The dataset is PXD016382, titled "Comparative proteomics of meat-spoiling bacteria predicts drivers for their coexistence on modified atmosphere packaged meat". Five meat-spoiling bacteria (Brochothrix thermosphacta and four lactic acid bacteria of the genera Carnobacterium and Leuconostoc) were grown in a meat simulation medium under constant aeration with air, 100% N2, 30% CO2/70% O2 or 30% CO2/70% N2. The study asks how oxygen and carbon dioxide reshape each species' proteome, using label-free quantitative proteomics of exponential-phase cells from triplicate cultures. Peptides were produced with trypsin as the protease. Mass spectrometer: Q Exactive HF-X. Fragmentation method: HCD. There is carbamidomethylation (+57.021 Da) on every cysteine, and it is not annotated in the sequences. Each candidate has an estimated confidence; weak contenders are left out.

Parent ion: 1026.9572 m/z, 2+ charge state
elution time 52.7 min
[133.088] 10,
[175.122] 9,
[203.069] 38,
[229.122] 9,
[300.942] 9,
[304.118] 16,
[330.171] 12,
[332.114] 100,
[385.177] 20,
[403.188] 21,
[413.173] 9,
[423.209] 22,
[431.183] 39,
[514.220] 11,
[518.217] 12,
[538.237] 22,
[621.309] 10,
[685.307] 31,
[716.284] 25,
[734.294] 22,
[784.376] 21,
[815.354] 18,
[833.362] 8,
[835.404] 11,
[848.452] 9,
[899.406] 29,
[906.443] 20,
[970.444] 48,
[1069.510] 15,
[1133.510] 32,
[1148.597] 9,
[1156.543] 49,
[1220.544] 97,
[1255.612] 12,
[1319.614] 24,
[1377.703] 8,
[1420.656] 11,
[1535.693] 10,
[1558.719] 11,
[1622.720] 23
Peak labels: b3 at 332.114; y10 at 1220.544; y10-CH4SO at 1156.543; y8 at 970.444; b4 at 431.183; b2 at 203.069; y9 at 1133.510; y5 at 685.307; y7 at 899.406; b7-H2O at 716.284; y11 at 1319.614; y14 at 1622.720; y3 at 423.209; y4 at 538.237; b7 at 734.294; y6 at 784.376; a4 at 403.188; y8-CH4SO at 906.443; b8-H2O at 815.354; a3 at 304.118; y9-CH4SO at 1069.510; y11-CH4SO at 1255.612; b5 at 518.217; y12 at 1420.656; y7-CH4SO at 835.404; y14-CH4SO at 1558.719; y5-CH4SO at 621.309; y13 at 1535.693; b4-H2O at 413.173; int EV at 229.122; y1 at 175.122; b8 at 833.362
Interpretation: SDEVSDTVSYADVFDTM(+15.99)R
Match probability: 99%
Could also be: nothing close
Mods: oxidation on M17
Error: +17.9 ppm
Matched intensity: 90%
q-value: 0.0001
Source protein: 7,8-dihydroneopterin aldolase (folB, A0A1D2LGS3)
Position in protein: 44-61
Protein's organism: Brochothrix thermosphacta
Measured neutral mass: 2051.900 Da
Residues the ladder does not order: S1-D2, T16-M17